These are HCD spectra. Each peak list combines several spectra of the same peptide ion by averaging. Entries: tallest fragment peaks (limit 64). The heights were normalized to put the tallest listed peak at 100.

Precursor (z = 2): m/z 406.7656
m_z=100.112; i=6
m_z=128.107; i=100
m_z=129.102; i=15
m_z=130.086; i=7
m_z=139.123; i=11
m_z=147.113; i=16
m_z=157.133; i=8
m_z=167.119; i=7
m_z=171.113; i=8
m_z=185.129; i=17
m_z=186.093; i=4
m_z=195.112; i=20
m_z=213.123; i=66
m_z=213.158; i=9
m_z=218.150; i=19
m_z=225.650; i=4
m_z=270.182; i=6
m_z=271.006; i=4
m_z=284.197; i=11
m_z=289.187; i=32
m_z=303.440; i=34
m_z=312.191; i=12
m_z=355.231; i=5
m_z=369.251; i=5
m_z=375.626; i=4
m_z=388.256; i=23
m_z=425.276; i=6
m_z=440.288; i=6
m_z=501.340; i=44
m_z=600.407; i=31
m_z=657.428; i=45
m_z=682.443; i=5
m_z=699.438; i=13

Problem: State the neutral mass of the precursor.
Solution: 811.517 Da, found by subtracting 1.00728 from the m/z and multiplying the difference by 2.

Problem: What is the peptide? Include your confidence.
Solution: [Acetyl]-IGVLVAAK, probability 0.99

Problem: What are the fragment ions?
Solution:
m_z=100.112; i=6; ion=unknown
m_z=128.107; i=100; ion=a1
m_z=129.102; i=15; ion=y1-H2O
m_z=130.086; i=7; ion=y1-NH3
m_z=139.123; i=11; ion=unknown
m_z=147.113; i=16; ion=y1
m_z=157.133; i=8; ion=unknown
m_z=167.119; i=7; ion=unknown
m_z=171.113; i=8; ion=internal-VA
m_z=185.129; i=17; ion=a2
m_z=186.093; i=4; ion=unknown
m_z=195.112; i=20; ion=b2-H2O
m_z=213.123; i=66; ion=b2
m_z=213.158; i=9; ion=internal-VL
m_z=218.150; i=19; ion=y2
m_z=225.650; i=4; ion=unknown
m_z=270.182; i=6; ion=internal-GVL
m_z=271.006; i=4; ion=unknown
m_z=284.197; i=11; ion=a3
m_z=289.187; i=32; ion=y3
m_z=303.440; i=34; ion=unknown
m_z=312.191; i=12; ion=b3
m_z=355.231; i=5; ion=internal-LVAA
m_z=369.251; i=5; ion=internal-GVLV
m_z=375.626; i=4; ion=unknown
m_z=388.256; i=23; ion=y4
m_z=425.276; i=6; ion=b4
m_z=440.288; i=6; ion=unknown
m_z=501.340; i=44; ion=y5
m_z=600.407; i=31; ion=y6
m_z=657.428; i=45; ion=y7
m_z=682.443; i=5; ion=unknown
m_z=699.438; i=13; ion=unknown

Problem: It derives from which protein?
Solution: Elongation factor Ts (tsf, P0A6P1), residues 152 to 159.

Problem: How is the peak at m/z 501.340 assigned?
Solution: m/z 501.340 represents y5, namely the last 5 residues (LVAAK), charge 1+.

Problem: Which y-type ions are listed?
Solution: y1, y2, y3, y4, y5, y6 and y7.

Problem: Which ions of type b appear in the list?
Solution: b2, b3 and b4.